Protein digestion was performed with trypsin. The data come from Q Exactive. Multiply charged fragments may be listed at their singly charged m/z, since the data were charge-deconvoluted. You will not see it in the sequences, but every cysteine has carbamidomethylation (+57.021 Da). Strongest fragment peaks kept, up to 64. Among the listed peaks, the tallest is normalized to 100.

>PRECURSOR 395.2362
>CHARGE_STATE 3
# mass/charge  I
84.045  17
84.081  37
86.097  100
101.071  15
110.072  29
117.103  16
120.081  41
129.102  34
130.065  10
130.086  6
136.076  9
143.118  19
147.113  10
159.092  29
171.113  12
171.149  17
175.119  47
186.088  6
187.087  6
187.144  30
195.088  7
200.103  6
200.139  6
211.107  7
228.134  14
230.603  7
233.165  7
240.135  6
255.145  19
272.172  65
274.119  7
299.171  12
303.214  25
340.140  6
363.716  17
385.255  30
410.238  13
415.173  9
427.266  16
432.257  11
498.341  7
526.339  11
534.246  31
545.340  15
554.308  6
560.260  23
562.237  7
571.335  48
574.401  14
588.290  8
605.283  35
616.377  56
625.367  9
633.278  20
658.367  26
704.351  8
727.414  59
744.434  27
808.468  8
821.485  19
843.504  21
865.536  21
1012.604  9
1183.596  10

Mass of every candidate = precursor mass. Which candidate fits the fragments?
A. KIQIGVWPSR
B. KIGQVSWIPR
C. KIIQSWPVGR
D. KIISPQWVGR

B: KIGQVSWIPR.

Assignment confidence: 0.99
Marked peaks:
175.119 → y1 +R
272.172 → y2 +P
385.255 → y3 +I
571.335 → y4 +W
658.367 → y5 +S
427.266 → b4
526.339 → b5 +V
255.145 → y2-NH3
554.308 → y4-NH3
410.238 → b4-NH3
498.341 → a5
299.171 → internal-IGQ
84.045 → imm(Q-NH3)
84.081 → imm(K-NH3)
86.097 → imm(L/I)
101.071 → imm(Q)
159.092 → imm(W)